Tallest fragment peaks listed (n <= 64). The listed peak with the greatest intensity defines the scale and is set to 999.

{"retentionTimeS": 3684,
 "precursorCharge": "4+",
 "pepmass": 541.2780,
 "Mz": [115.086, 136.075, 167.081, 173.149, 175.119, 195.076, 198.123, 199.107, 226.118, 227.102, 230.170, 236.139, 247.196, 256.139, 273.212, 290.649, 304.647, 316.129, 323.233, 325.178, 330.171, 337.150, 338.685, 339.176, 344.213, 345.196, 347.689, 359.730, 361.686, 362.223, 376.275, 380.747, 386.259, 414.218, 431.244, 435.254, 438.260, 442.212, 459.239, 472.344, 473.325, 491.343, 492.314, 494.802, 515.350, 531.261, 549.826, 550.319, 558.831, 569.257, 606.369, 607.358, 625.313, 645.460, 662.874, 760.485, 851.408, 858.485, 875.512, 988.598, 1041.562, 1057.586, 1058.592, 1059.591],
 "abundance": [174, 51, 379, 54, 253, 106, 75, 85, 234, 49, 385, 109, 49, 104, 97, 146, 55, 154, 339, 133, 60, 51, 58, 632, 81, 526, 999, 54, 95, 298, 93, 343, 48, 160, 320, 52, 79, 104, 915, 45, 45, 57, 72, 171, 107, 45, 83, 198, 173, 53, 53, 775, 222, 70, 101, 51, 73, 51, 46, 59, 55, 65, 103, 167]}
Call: (+229.16)-DNPS(+79.97)PEPQLDDIK(+229.16)R, 0.99
PTMs: a TMT 6/10/11-plex tag on the N-terminus, phosphorylation on S4 and a TMT 6/10/11-plex tag on K13 | Elemental formula: C84[13C]8H151N22[15N]2O33P | Share of listed intensity explained: 54% | Bonds covered: 9 of 13 | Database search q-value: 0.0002 | Protein: ELL-associated factor 1 (EAF1, Q96JC9) | Location: 162-175
Explained peaks: y1+ at 175.119 | internal PQ-CO at 198.123 | internal PE-CO at 199.107 | internal PQ at 226.118 | internal PE at 227.102 | intact tag at 230.170 | y3++ at 323.233 | b1+ at 345.196 | y4++ at 380.747 | a2+ at 431.244 | y5++ at 438.260 | b2-NH3+ at 442.212 | b2+ at 459.239 | y6++ at 494.802 | y2-NH3+ at 515.350 | y7-H2O++ at 549.826 | y7-NH3++ at 550.319 | y7++ at 558.831 | internal PQLDD at 569.257 | y8++ at 607.358 | b4-H3PO4+ at 625.313 | y3+ at 645.460 | y9-H2O++ at 662.874 | y4+ at 760.485 | b6-H3PO4+ at 851.408 | y5-NH3+ at 858.485 | y5+ at 875.512 | y6+ at 988.598

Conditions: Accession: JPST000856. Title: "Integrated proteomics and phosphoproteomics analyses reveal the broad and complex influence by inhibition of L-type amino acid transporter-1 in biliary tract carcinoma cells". Source organism: Homo sapiens. Experimental condition: strain: HuCCT1; material: biliary tract cancer cells; extract: IMAC phosphopeptide enrichment. Proteolysis was carried out with trypsin. Analysis was carried out on Q Exactive.